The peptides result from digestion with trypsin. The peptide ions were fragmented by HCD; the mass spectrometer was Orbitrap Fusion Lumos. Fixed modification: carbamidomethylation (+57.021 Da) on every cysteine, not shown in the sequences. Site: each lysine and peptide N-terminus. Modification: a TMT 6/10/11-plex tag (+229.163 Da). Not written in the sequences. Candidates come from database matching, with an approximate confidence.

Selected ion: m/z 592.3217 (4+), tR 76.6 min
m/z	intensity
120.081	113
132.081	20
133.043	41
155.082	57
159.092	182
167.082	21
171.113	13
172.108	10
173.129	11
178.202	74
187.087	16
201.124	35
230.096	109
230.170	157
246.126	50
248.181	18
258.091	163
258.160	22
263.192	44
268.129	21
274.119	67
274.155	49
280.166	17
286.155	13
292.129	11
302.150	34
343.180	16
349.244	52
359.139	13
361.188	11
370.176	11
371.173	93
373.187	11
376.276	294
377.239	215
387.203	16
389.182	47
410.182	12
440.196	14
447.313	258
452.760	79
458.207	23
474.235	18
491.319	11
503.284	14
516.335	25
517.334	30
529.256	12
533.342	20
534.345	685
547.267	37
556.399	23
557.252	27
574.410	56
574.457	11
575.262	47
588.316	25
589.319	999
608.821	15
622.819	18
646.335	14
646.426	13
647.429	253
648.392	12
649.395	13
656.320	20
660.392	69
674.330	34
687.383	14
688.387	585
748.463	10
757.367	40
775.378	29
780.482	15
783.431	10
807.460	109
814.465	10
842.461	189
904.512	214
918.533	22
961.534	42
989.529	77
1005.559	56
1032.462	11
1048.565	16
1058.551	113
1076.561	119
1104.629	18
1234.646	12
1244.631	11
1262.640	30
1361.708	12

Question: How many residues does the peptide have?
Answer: Length: 17 residues.

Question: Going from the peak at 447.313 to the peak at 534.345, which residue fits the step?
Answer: A difference of 87.032 is observed; it matches serine (S), residue mass 87.032.

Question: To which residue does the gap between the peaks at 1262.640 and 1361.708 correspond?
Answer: For a gap of 99.068, the match is valine (V), with residue mass 99.068.

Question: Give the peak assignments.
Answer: 589.319 -> b3; 534.345 -> y3; 688.387 -> b4; 376.276 -> y1; 447.313 -> y2; 647.429 -> y4; 377.239 -> b1; 904.512 -> y6; 842.461 -> b6; 159.092 -> W immonium; 258.091 -> internal PC; 230.170 -> tag ion; 1076.561 -> b8; 1058.551 -> b8-H2O; 120.081 -> F immonium; 230.096 -> internal PC-CO; 807.460 -> y5; 371.173 -> internal PCI; 452.760 -> y6²⁺; 989.529 -> b7; 660.392 -> a4; 274.119 -> internal SW; 155.082 -> internal PG; 1005.559 -> y7; 349.244 -> a1; 246.126 -> internal SW-CO; 575.262 -> internal PGFSW; 389.182 -> internal PGFS; 961.534 -> a7; 133.043 -> C(cam) immonium; 201.124 -> internal VT; 302.150 -> internal PGF; 674.330 -> internal PGFSWV; 1262.640 -> b9; 516.335 -> y3-H2O; 458.207 -> internal VTPC; 258.160 -> internal WV-CO; 1104.629 -> y8; 474.235 -> internal SWVT; 1048.565 -> a8; 387.203 -> internal WVT; 503.284 -> y7²⁺; 359.139 -> internal TPC; 286.155 -> internal WV; 1234.646 -> a9; 1361.708 -> b10; 1244.631 -> b9-H2O; 173.129 -> internal VT-CO; 373.187 -> internal SWV; 292.129 -> internal GFS; 814.465 -> a6

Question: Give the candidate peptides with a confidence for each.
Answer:
1) FPDVPGFSWVTPCISAK | 0.99

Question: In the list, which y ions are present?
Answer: y1, y2, y3, y4, y5, y6, y7 and y8.

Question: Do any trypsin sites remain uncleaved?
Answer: There are none.